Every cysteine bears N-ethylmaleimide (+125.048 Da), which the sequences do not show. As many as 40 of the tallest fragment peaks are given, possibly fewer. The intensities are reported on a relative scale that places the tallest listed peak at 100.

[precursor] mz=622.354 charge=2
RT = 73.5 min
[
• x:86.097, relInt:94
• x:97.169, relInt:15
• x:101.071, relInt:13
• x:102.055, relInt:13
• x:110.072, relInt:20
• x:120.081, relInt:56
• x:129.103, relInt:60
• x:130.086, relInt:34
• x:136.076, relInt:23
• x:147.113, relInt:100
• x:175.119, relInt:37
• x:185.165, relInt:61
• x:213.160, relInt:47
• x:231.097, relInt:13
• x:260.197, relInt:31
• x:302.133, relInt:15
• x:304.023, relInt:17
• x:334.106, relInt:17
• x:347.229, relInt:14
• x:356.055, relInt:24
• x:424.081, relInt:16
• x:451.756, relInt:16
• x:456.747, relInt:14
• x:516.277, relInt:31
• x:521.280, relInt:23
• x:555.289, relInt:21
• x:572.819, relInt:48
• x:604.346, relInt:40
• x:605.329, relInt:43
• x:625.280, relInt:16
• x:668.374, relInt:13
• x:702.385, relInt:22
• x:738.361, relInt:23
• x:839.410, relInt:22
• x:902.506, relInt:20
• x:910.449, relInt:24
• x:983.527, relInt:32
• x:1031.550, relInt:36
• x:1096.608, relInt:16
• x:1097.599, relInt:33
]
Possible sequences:
1) VLESIGRDNIK (very high)
Mods: none; Molecular formula: C53H94N16O18; Calculated monoisotopic mass: 1242.6932 Da; Observed mass: 1242.693 Da
Marked peaks:
[
• x:86.097, relInt:94, assignment:Imm-L/I
• x:97.169, relInt:15, assignment:?
• x:101.071, relInt:13, assignment:?
• x:102.055, relInt:13, assignment:Imm-E
• x:110.072, relInt:20, assignment:?
• x:120.081, relInt:56, assignment:?
• x:129.103, relInt:60, assignment:y1-H2O
• x:130.086, relInt:34, assignment:y1-NH3
• x:136.076, relInt:23, assignment:?
• x:147.113, relInt:100, assignment:y1
• x:175.119, relInt:37, assignment:?
• x:185.165, relInt:61, assignment:a2
• x:213.160, relInt:47, assignment:b2
• x:231.097, relInt:13, assignment:?
• x:260.197, relInt:31, assignment:y2
• x:302.133, relInt:15, assignment:?
• x:304.023, relInt:17, assignment:?
• x:334.106, relInt:17, assignment:?
• x:347.229, relInt:14, assignment:?
• x:356.055, relInt:24, assignment:?
• x:424.081, relInt:16, assignment:?
• x:451.756, relInt:16, assignment:y8++
• x:456.747, relInt:14, assignment:?
• x:516.277, relInt:31, assignment:y9++
• x:521.280, relInt:23, assignment:?
• x:555.289, relInt:21, assignment:?
• x:572.819, relInt:48, assignment:y10++
• x:604.346, relInt:40, assignment:?
• x:605.329, relInt:43, assignment:?
• x:625.280, relInt:16, assignment:?
• x:668.374, relInt:13, assignment:?
• x:702.385, relInt:22, assignment:y6
• x:738.361, relInt:23, assignment:?
• x:839.410, relInt:22, assignment:?
• x:902.506, relInt:20, assignment:y8
• x:910.449, relInt:24, assignment:?
• x:983.527, relInt:32, assignment:?
• x:1031.550, relInt:36, assignment:y9
• x:1096.608, relInt:16, assignment:?
• x:1097.599, relInt:33, assignment:b10
]

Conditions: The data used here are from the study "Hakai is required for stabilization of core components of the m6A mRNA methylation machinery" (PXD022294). Taxonomy: Drosophila melanogaster. Sample conditions: strain: S2R+; material: cells; genotype: control knockdown (lacZ dsRNA). Protein digestion was performed with trypsin. Spectra were acquired by HCD fragmentation; the instrument was Q Exactive Plus.